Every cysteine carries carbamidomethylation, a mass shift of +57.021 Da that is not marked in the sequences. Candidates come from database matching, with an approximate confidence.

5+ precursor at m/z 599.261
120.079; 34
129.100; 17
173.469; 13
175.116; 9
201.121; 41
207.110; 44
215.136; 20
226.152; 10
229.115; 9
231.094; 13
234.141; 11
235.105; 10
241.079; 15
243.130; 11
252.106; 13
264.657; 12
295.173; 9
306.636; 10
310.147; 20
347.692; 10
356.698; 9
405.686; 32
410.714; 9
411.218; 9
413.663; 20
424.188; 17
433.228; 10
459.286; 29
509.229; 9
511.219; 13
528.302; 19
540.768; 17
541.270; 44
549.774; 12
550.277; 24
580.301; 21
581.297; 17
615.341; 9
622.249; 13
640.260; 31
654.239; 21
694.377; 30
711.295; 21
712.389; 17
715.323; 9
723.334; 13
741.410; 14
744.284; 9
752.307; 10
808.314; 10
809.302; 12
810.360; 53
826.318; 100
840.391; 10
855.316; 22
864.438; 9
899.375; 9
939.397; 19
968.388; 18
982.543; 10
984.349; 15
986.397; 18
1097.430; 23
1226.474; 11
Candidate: unknown
Observed mass: 2991.269 Da

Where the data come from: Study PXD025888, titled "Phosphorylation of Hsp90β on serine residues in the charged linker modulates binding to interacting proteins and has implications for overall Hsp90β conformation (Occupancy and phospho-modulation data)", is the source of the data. The specimen is from Homo sapiens. The mass spectrometer was Orbitrap Fusion.